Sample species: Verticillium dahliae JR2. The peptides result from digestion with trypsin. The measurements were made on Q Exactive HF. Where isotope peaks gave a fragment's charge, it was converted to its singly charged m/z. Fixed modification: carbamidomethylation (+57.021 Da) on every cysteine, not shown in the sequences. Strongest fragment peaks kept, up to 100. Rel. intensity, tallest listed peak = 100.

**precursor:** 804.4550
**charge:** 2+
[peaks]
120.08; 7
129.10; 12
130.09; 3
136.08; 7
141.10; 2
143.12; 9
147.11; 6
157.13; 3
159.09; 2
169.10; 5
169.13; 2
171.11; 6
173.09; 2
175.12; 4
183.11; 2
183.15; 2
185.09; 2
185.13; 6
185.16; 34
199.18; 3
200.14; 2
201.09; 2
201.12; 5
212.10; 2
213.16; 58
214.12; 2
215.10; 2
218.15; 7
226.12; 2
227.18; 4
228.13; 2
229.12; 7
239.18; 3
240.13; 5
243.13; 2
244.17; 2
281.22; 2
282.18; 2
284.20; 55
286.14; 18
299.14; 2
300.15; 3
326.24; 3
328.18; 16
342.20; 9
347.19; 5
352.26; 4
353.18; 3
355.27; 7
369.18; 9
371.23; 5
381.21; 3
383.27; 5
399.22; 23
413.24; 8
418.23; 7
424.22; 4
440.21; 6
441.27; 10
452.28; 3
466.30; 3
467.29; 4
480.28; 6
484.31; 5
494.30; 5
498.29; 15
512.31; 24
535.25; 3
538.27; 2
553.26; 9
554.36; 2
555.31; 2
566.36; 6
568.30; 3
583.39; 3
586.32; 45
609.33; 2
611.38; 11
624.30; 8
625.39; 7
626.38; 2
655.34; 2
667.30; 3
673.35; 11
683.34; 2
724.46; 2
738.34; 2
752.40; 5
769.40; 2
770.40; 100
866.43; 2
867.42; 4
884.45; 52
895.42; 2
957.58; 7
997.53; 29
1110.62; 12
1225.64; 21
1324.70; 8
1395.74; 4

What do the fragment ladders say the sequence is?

The 2+ precursor at m/z 804.4550 corresponds to a neutral mass of 1606.895 Da.

y series, C-terminal end first, starting from the mass of water plus a proton (19.018):
y1 147.11: +128.09 = K
y2 218.15: +71.04 = A
y3 347.19: +129.04 = E
y4 418.23: +71.04 = A
y6 586.32: +168.09 = a mass that would fit A + P
y7 673.35: +87.03 = S
y8 770.40: +97.05 = P
y9 884.45: +114.05 = N
y10 997.53: +113.08 = L/I
y11 1110.62: +113.09 = L/I
y12 1225.64: +115.02 = D
y13 1324.70: +99.06 = V
y14 1395.74: +71.04 = A
MH+ exceeds the last y ion by 212.16, corresponding to a mass that would fit L/I + V

b series read N-terminus first; origin at a proton (1.007):
b2 213.16: +212.15 = a mass that would fit L/I + V
b3 284.20: +71.04 = A
b4 383.27: +99.07 = V
b5 498.29: +115.02 = D
b6 611.38: +113.09 = L/I
b7 724.46: +113.08 = L/I

These steps get as far as [212.15 Da]AVDLLNPS[168.09 Da]AEAK, leaving the gaps open. L stands for leucine or isoleucine, which have the same mass.

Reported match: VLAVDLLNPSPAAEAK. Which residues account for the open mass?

Gap 212.15 -> VL (212.152)
Gap 168.09 -> PA (168.090)
Whole peptide: calculated 1606.893 Da, measured 1606.895.

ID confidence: almost certain
Ions assigned: 129.10 y1-H2O; 130.09 y1-NH3; 141.10 int(PA-CO); 143.12 int(AV-CO); 147.11 y1; 157.13 int(LA-CO); 169.10 int(PA); 171.11 int(AV); 173.09 int(AE-CO); 185.09 int(PS); 185.13 int(LA); 185.16 a2; 199.18 int(LL-CO); 200.14 y2-H2O; 201.09 int(AE); 201.12 y2-NH3; 212.10 int(NP); 213.16 b2; 215.10 int(VD); 218.15 y2; 227.18 int(LL); 228.13 int(LN); 229.12 int(DL); 240.13 int(PAA); 284.20 b3; 286.14 int(AVD); 299.14 int(NPS); 328.18 int(VDL); 342.20 int(DLL); 347.19 y3; 355.27 a4; 369.18 int(PAAE); 383.27 b4; 399.22 int(LAVD); 418.23 y4; 424.22 int(PSPAA); 440.21 int(PAAEA); 441.27 int(VDLL); 480.28 b5-H2O; 498.29 b5; 553.26 int(PSPAAE); 586.32 y6; 611.38 b6; 655.34 y7-H2O; 673.35 y7; 724.46 b7; 752.40 y8-H2O; 770.40 y8; 866.43 y9-H2O; 867.42 y9-NH3; 884.45 y9; 997.53 y10; 1110.62 y11; 1225.64 y12; 1324.70 y13; 1395.74 y14